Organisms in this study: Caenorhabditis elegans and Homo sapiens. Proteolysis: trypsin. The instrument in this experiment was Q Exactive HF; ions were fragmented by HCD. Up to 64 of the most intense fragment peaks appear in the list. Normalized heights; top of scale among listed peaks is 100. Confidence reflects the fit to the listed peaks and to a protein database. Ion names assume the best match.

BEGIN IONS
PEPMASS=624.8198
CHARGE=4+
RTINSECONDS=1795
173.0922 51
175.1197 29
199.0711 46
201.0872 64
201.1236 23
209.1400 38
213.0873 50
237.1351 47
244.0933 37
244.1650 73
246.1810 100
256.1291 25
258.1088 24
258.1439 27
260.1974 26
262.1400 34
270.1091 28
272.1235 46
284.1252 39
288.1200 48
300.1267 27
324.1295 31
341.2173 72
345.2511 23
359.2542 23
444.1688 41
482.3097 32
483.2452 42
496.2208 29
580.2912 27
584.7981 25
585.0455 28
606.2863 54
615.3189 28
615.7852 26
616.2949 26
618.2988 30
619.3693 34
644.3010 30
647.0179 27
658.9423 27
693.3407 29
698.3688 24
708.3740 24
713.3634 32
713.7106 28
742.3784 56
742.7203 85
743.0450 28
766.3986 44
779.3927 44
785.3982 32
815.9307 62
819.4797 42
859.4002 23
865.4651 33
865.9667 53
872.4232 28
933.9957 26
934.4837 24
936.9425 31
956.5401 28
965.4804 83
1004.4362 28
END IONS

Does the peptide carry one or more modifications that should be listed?
No modifications to list.

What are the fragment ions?
y2+ +VK = 246.1810 | y3+ +V = 345.2511 | y4+ +H = 482.3097 | y5+ +H = 619.3693 | y7+ +TV = 819.4797 | y8+ +H = 956.5401 | y13++ = 766.3986 | y14++ +V = 815.9307 | y15++ +V = 865.4651 | y16++ +H = 933.9957 | y19+++ +AEA = 713.3634 | y20+++ +S = 742.3784 | y21+++ +E = 785.3982 | b3+ +AAE = 272.1235 | b10+ = 965.4804 | b10++ = 483.2452 | int AES-H2O = 270.1091 | int AES = 288.1200 | y15++ iso1 = 865.9667

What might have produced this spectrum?
AAESAEAHVVHATEHHTVHHVVK (0.99)

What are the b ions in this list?
b3 and b10.

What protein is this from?
Major facilitator superfamily (MFS) profile domain-containing protein (mct-2, Q9UAT3, Caenorhabditis elegans), residues 294 to 316.